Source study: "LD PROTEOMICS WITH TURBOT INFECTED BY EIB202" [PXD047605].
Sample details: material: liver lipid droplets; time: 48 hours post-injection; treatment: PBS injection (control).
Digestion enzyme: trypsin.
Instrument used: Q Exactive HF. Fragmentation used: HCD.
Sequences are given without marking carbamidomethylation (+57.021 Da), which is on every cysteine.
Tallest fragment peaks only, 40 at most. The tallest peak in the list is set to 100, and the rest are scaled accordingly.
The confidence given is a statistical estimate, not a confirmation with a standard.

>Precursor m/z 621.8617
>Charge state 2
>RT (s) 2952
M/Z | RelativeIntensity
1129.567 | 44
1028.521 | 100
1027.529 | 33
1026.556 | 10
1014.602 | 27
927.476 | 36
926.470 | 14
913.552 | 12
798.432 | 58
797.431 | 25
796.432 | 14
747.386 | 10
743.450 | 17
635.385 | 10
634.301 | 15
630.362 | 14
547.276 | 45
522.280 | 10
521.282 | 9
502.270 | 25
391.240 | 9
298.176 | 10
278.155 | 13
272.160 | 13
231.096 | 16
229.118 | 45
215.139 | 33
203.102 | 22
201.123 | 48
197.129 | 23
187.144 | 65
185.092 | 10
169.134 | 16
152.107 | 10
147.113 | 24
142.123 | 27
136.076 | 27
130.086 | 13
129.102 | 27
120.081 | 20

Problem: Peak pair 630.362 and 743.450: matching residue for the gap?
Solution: The residue matching the gap of 113.088 is leucine or isoleucine (L/I), residue mass 113.084.

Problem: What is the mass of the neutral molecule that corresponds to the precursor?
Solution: 1241.709 Da; that is (m/z − 1.00728) times 2.

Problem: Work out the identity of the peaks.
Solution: 502.270 (y5), 630.362 (y6), 743.450 (y7), 913.552 (y9), 1014.602 (y10), 229.118 (b2), 1026.556 (b10), 201.123 (a2)

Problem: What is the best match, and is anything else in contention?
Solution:
#1 VETGILKPGMVV (confidence 0.99)